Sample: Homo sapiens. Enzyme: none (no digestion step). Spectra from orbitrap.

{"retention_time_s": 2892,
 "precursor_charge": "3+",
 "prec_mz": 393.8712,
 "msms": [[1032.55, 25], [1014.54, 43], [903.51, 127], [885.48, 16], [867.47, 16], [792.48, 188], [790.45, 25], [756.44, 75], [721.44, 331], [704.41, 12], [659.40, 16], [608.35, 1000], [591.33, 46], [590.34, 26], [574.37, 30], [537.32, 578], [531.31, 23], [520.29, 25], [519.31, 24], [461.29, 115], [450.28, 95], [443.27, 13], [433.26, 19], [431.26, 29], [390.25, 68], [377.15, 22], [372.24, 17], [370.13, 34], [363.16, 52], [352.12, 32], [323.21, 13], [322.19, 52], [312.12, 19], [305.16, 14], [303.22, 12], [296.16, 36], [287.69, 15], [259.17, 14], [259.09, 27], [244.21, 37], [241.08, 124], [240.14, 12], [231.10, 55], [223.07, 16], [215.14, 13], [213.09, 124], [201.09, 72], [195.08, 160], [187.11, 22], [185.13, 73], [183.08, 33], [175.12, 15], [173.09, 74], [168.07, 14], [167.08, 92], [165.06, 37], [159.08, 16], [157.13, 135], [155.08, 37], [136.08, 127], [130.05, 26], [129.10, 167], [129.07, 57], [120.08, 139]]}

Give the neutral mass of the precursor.
Multiplying (m/z − 1.00728) by 3 gives a neutral mass of 1178.592 Da.

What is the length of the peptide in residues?
Number of residues: 10.

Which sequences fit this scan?
EEEALASKRF, almost certain

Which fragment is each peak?
322.19,y2 +RF
450.28,y3 +K
537.32,y4 +S
608.35,y5 +A
721.44,y6 +L
792.48,y7 +A
259.09,b2 +EE
305.16,y2-NH3
433.26,y3-NH3
519.31,y4-H2O
520.29,y4-NH3
590.34,y5-H2O
591.33,y5-NH3
704.41,y6-NH3
903.51,y8-H2O
1032.55,y9-H2O
241.08,b2-H2O
370.13,b3-H2O
231.10,a2
157.13,int(AL-CO)
159.08,int(AS)
173.09,int(EA-CO)
183.08,int(EA-H2O)
185.13,int(AL)
201.09,int(EA)
372.24,int(SKR)
443.27,int(ASKR)
120.08,Imm-F

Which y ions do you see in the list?
y2, y3, y4, y5, y6 and y7.